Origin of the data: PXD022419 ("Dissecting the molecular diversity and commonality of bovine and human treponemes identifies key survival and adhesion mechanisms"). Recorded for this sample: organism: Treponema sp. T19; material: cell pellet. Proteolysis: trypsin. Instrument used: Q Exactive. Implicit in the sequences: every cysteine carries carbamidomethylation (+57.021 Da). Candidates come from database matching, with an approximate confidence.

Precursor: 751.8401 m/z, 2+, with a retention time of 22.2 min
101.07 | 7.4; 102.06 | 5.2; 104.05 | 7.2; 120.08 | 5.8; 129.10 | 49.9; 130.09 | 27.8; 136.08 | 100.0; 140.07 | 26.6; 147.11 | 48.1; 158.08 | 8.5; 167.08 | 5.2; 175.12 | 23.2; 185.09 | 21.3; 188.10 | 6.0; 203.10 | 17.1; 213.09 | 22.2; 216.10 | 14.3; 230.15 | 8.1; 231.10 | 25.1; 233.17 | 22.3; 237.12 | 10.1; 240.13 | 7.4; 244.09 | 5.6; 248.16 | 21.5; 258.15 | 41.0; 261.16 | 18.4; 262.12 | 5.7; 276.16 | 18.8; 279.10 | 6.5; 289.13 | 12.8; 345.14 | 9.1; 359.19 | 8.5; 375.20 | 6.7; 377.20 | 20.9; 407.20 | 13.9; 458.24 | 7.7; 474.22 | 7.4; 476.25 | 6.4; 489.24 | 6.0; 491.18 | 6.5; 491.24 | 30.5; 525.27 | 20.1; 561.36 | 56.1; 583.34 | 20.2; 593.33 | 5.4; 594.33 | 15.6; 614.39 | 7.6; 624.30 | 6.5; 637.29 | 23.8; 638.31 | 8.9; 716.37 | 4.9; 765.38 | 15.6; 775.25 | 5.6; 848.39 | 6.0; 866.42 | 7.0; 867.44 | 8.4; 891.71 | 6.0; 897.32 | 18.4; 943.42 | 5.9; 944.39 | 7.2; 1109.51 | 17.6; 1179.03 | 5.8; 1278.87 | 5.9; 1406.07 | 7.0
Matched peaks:
mz,ion
147.11,y1
276.16,y2
407.20,y3
637.29,y5
765.38,y6
866.42,y7
1109.51,y9
231.10,b2
129.10,y1-H2O
130.09,y1-NH3
258.15,y2-H2O
489.24,y8-NH3++
213.09,b2-H2O
491.18,b4-H2O
848.39,b7-H2O
102.06,a1
203.10,a2
216.10,internal-DQ-CO
230.15,internal-TK
244.09,internal-DQ
279.10,internal-YD
359.19,internal-KTE
101.07,immonium Q
104.05,immonium M
136.08,immonium Y
Best match: ETYDQTKTEMEK
Reliability: 0.99
Lower-ranked matches: -
Formula: C62H99N15O26S
Error: +3.3 ppm
Explained intensity: 50%
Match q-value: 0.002
Protein match: Lipoprotein (HMPREF9195_01708, A0AA87TE94)
Residues: 137-148
Observed mass: 1501.666 Da
Order not shown by the fragments: E1-T2, D4-Q5, T8-E9